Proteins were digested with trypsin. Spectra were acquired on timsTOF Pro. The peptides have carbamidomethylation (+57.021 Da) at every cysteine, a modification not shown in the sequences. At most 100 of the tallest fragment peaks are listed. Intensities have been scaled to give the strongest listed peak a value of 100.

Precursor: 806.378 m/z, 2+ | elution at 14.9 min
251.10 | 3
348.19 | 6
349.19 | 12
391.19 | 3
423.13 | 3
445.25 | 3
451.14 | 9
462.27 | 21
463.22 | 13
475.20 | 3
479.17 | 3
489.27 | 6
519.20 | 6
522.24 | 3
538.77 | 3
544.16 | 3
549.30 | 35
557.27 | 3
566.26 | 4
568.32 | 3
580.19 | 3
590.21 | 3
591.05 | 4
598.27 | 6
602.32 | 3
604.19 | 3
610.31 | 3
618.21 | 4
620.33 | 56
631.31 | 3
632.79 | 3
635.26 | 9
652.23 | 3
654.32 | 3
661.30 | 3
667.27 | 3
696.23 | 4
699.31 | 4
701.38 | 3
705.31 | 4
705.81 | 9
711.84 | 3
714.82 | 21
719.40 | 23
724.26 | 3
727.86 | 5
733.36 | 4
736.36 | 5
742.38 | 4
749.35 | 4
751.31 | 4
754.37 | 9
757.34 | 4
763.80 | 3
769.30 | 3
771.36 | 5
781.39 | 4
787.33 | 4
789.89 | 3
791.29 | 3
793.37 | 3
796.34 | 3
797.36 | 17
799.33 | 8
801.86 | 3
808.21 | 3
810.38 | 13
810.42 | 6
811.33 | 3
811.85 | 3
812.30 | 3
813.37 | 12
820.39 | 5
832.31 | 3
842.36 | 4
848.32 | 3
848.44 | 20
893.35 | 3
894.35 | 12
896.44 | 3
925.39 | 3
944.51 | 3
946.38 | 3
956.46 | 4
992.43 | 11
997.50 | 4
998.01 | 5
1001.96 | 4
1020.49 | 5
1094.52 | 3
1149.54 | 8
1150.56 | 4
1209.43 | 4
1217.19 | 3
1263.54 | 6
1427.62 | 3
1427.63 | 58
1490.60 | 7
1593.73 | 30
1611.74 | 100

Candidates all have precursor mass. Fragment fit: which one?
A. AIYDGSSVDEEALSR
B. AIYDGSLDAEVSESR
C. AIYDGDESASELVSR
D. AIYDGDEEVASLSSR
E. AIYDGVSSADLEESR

Answer D: AIYDGDEEVASLSSR. The matched b and y ions number 6 for A, 6 for B, 7 for C, 14 for D and 7 for E.

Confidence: firm
Matched peaks:
y3 349.19
y4 462.27
y5 549.30
y6 620.33
y7 719.40
y8 848.44
y11 1149.54
y12++ 632.79
y13 1427.63
b3 348.19
b4 463.22
b6 635.26
b8 893.35
b9 992.43
y4-NH3 445.25
y6-H2O 602.32
y7-H2O 701.38
y11-H2O++ 566.26
y13-H2O++ 705.31
y13-NH3++ 705.81
precursor-H2O++ 797.36
precursor 1611.74
YDGD internal 451.14